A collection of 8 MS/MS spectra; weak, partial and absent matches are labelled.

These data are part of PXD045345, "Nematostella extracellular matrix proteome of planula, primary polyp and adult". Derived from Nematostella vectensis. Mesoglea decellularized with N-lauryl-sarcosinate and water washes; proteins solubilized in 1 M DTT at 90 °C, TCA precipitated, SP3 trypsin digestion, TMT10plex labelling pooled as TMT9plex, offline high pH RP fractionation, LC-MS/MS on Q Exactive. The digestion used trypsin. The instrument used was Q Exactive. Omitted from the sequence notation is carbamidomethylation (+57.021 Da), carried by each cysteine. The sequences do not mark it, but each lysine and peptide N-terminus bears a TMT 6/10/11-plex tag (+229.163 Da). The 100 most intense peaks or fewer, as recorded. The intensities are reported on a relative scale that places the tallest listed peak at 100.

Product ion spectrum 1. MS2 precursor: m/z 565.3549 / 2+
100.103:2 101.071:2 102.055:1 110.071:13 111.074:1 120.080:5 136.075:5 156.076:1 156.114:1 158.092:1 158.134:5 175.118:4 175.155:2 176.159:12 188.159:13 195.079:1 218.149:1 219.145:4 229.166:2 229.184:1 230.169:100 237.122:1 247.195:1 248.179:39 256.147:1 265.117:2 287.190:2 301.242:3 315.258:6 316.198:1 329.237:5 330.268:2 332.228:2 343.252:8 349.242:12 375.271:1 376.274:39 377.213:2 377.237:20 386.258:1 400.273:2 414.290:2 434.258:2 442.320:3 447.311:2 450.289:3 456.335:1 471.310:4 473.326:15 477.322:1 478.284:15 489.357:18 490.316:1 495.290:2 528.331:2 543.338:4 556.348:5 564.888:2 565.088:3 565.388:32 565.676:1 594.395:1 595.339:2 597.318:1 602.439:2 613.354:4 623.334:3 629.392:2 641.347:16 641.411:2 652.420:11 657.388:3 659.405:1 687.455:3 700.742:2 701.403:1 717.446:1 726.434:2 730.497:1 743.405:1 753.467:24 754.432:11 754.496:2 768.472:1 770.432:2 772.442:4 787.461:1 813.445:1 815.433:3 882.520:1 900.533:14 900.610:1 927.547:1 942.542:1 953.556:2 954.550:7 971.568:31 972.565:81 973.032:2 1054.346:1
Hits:
- VAAGEPK (0.70)
Annotation: y1 376.274; y2 473.326; b1 329.237; b2 400.273; b3 471.310; b4 528.331; b6 754.432; a1 301.242; a6 726.434; p-H2O^2 556.348; imm E 102.055; whole tag 230.169

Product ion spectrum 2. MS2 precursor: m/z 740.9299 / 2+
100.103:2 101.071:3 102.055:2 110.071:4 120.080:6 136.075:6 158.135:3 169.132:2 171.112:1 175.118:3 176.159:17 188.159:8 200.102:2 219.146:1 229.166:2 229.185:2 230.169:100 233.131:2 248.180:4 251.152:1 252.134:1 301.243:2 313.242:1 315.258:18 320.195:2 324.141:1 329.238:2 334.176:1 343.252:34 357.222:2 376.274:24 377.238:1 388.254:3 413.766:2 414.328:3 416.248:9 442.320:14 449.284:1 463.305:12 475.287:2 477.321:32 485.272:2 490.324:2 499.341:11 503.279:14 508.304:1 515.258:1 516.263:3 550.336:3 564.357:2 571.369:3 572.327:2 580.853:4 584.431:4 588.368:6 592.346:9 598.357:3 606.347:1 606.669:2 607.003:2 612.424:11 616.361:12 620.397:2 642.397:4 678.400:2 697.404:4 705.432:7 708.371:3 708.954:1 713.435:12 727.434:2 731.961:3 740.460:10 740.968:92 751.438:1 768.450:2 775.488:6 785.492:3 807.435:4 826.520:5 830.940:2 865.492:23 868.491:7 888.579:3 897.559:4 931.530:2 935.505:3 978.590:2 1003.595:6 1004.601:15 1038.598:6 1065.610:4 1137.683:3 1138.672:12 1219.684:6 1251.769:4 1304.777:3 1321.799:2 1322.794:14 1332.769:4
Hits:
- WSLPAFSSK (0.99)
Annotation: y1 376.274; y2 463.305; y3 550.336; y4 697.404; y5 768.450; y6 865.492; y8 1065.610; b1 416.248; b2 503.279; b3 616.361; b2-H2O 485.272; b3-H2O 598.357; a1 388.254; a2 475.287; a3 588.368; imm F 120.080; whole tag 230.169

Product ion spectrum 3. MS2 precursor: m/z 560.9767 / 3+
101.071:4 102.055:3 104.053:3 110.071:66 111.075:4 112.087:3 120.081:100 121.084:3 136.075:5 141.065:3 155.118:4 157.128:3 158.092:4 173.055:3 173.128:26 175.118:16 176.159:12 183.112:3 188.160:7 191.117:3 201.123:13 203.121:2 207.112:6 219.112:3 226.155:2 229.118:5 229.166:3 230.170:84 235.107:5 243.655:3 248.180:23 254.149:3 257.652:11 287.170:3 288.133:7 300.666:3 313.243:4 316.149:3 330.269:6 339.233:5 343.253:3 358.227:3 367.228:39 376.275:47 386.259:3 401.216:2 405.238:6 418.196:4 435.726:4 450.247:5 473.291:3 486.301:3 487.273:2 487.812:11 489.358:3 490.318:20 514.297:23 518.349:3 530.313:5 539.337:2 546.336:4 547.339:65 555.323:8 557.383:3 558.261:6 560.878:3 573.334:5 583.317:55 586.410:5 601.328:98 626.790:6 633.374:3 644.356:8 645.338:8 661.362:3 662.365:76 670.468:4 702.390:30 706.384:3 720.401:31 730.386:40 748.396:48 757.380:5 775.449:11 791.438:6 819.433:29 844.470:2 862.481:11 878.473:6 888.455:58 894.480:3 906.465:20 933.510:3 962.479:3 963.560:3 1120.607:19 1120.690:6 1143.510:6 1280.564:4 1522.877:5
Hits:
- HFSFASLDGNK (0.99)
Annotation: y1 376.275; y2 490.318; y3 547.339; y4 662.365; y5 775.449; y6 862.481; y7 933.510; b1 367.228; b2 514.297; b2^2 257.652; b3 601.328; b4 748.396; b5 819.433; b6 906.465; y2-NH3 473.291; y3-NH3 530.313; y4-H2O 644.356; y4-NH3 645.338; y6-H2O 844.470; b3-H2O 583.317; b4-H2O 730.386; b5-H2O^2 401.216; b6-H2O 888.455; a1 339.233; a2 486.301; a3 573.334; a4 720.401; a5 791.438; a6 878.473; int. DG 173.055; int. SL-CO 173.128; int. SL-H2O 183.112; int. FA-CO 191.117; int. SL 201.123; int. FS-CO 207.112; int. FA 219.112; int. LD 229.118; int. FS 235.107; int. SLD 316.149; imm H 110.071; imm F 120.081; whole tag 230.170; imm H M+1 111.075; imm F M+1 121.084

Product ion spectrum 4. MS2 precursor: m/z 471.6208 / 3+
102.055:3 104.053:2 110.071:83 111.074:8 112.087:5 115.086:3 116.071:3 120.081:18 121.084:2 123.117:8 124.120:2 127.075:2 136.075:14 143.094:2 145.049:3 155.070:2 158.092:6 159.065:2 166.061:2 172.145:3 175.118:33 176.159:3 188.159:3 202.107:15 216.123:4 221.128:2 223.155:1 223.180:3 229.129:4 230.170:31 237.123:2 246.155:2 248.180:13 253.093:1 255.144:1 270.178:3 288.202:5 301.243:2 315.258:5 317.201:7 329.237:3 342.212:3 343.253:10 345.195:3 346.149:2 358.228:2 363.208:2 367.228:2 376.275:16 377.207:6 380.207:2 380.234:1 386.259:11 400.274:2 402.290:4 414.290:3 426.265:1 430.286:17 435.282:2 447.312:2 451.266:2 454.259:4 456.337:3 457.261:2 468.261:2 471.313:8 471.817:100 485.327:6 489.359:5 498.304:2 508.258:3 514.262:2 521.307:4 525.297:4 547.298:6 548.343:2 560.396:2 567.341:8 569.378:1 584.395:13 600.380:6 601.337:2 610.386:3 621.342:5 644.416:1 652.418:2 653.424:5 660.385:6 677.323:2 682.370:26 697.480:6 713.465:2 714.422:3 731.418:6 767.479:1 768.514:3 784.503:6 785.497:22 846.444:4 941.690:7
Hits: no reliable match

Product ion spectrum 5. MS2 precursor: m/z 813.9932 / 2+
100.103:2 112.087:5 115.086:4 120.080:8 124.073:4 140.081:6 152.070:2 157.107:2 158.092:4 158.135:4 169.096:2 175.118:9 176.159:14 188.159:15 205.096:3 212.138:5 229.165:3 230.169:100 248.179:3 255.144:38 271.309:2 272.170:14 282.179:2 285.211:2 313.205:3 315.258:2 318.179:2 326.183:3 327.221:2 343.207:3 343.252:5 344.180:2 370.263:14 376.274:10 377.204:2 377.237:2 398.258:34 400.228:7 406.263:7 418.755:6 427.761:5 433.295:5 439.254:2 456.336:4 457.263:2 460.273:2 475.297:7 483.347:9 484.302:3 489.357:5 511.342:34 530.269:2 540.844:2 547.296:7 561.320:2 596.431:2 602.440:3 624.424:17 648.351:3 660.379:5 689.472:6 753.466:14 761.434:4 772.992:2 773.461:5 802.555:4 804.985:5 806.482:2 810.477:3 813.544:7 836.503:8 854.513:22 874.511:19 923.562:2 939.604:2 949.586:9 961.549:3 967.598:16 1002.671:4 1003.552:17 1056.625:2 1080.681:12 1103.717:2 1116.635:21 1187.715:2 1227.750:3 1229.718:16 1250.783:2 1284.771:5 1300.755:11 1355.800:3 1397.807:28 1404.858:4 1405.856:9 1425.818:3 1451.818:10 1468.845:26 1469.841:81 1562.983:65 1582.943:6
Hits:
- M[Oxidation]FTSLLSLLK (0.90)
Annotation: y1 376.274; y2 489.357; y3 602.440; y4 689.472; y5 802.555; y7 1002.671; y8 1103.717; y9 1250.783; b1 377.204; b2-CH4SO 460.273; b3-CH4SO 561.320; b4-CH4SO 648.351; b5-CH4SO 761.434; b7-CH4SO 961.549; b9-CH4SO 1187.715; p-H2O^2 804.985; imm F 120.080; whole tag 230.169

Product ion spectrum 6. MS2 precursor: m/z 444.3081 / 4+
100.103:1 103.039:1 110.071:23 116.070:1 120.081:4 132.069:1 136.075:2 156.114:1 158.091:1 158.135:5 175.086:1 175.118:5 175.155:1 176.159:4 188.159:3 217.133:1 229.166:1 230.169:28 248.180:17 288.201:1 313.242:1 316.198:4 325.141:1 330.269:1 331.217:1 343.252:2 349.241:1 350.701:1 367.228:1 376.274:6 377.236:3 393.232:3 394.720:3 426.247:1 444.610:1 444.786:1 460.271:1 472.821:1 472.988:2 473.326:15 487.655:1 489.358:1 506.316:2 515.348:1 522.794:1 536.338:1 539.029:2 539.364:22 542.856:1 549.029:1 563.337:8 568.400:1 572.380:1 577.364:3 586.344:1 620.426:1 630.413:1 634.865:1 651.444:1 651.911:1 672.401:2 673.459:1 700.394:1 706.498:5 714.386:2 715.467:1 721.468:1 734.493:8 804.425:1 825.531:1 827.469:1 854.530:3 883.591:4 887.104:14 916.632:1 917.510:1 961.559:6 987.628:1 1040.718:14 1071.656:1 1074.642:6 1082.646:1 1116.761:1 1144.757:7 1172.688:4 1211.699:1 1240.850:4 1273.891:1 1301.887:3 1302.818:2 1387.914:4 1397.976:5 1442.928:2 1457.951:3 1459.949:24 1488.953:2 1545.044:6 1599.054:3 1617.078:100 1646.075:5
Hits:
- KFIPKPK (0.60)
Annotation: y1 376.274; y2 473.326; y5 1040.718; b2 734.493; b4^2 472.821; b5 1301.887; b5^2 651.444; a2 706.498; a5 1273.891; imm F 120.081; whole tag 230.169

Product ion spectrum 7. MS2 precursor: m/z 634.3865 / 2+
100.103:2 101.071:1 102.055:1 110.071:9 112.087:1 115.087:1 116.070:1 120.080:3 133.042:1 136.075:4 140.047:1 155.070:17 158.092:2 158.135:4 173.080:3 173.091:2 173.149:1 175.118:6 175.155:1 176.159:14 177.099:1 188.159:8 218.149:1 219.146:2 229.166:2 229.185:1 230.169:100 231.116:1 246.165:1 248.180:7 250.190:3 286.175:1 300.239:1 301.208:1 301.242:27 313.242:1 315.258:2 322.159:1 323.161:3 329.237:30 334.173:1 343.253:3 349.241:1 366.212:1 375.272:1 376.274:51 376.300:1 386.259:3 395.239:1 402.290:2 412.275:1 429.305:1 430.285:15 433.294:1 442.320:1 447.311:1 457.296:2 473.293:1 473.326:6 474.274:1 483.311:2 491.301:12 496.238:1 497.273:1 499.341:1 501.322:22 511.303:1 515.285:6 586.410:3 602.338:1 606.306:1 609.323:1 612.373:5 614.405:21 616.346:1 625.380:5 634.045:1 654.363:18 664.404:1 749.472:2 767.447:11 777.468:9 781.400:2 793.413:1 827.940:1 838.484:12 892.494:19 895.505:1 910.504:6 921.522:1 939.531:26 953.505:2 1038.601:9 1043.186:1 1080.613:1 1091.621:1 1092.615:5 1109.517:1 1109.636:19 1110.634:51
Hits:
- VTALYDK (0.95)
Annotation: y1 376.274; y2 491.301; y3 654.363; y4 767.447; y5 838.484; y6 939.531; b1 329.237; b2 430.285; b3 501.322; b4 614.405; b5 777.468; b6 892.494; y2-H2O 473.293; y2-NH3 474.274; y6-H2O 921.522; b2-H2O 412.275; b3-H2O 483.311; a1 301.242; a2 402.290; a3 473.326; a4 586.410; a5 749.472; p-H2O^2 625.380; int. TA 173.091; int. TAL 286.175; imm Y 136.075; whole tag 230.169

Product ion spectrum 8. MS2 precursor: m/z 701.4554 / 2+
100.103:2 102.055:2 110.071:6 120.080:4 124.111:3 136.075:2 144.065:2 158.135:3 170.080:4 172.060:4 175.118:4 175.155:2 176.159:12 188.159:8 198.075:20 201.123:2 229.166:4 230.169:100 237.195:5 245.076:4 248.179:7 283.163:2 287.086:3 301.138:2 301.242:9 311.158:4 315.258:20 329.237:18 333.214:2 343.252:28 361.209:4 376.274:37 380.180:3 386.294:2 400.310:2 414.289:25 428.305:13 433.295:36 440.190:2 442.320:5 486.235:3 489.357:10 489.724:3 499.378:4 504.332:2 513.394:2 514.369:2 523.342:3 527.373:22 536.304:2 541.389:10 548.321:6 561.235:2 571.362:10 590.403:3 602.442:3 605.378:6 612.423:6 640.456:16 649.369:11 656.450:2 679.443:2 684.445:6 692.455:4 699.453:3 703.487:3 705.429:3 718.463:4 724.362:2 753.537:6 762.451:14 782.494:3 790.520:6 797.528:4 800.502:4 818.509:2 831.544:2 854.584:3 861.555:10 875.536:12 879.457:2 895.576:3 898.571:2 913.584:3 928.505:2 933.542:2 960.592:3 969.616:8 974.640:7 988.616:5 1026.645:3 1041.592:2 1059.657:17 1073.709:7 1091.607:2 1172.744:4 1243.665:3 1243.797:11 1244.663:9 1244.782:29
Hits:
- LVEILTQK (0.95)
Annotation: y1 376.274; y2 504.332; y3 605.378; y4 718.463; y5 831.544; y6 960.592; y7 1059.657; b1 343.252; b2 442.320; b3 571.362; b4 684.445; b5 797.528; b6 898.571; a1 315.258; a4 656.450; p-H2O^2 692.455; imm E 102.055; whole tag 230.169